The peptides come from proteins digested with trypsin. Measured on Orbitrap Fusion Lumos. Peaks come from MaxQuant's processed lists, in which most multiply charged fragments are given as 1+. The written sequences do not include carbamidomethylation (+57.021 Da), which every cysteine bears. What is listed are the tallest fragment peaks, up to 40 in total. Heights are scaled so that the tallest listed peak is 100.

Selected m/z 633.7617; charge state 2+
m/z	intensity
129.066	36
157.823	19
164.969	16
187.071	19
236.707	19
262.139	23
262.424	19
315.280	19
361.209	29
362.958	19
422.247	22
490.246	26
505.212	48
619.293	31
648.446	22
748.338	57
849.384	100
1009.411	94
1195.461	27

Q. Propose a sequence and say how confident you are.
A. {"AGECTEEEVDK": "very strong, 99%"}

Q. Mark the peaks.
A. 262.14 = y_2+, 361.21 = y_3+, 490.25 = y_4+, 619.29 = y_5+, 748.34 = y_6+, 849.38 = y_7+, 1009.41 = y_8+, 505.21 = y_8++, 1195.46 = y_10+, 129.07 = b_2+, 187.07 = GE internal

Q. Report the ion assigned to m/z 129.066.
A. The ion b_2+ accounts for m/z 129.066: the first 2 residues (AG), charge 1+.

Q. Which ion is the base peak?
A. You are looking at y_7+ at m/z 849.384, which corresponds to the last 7 residues (TEEEVDK), charge 1+.